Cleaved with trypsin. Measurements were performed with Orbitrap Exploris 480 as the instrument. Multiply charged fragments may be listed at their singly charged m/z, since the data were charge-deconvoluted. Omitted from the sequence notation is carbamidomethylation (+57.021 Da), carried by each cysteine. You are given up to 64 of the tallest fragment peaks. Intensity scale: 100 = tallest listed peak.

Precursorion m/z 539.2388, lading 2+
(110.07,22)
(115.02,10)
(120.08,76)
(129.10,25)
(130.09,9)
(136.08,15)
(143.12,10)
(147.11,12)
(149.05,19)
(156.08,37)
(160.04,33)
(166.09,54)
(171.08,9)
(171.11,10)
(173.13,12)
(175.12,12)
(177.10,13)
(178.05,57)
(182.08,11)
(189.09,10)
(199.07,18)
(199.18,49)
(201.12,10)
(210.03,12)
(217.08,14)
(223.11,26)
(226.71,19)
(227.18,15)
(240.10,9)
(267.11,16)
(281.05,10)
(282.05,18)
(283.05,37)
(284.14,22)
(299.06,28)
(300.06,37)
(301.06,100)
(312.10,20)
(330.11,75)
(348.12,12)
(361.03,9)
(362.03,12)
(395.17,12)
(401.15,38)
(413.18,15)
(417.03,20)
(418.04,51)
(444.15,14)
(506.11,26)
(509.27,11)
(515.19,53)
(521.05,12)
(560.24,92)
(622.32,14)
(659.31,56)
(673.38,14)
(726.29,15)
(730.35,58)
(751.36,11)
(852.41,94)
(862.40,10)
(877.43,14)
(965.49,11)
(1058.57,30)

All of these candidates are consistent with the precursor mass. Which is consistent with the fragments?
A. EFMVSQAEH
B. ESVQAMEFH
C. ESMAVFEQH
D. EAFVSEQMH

Answer: C

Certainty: 0.99
Peak assignments: 110.07 -> immonium H | 120.08 -> immonium F | 156.08 -> y1 | 189.09 -> a2 | 199.07 -> b2-H2O | 217.08 -> b2 | 267.11 -> y2-NH3 | 284.14 -> y2 | 330.11 -> b3-H2O | 348.12 -> b3 | 395.17 -> y3-H2O | 401.15 -> b4-H2O | 413.18 -> y3 | 560.24 -> y4 | 659.31 -> y5 | 730.35 -> y6